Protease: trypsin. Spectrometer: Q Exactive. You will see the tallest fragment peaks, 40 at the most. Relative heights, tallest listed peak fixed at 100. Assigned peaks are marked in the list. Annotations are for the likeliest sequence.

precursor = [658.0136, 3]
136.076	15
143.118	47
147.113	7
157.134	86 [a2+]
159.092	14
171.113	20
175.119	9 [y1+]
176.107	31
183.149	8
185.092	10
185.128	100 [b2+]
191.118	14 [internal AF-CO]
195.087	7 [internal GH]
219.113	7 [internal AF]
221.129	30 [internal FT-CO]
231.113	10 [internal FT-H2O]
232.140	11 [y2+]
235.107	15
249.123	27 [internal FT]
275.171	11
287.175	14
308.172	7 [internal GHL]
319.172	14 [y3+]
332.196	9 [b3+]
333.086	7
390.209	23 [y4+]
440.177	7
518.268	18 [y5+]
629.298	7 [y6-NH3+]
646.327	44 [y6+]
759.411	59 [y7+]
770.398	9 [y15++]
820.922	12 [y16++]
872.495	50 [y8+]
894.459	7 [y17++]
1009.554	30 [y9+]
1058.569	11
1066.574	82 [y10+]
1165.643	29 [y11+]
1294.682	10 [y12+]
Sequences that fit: {"IAFTGSTEVGHLIQQASGR": 0.99}
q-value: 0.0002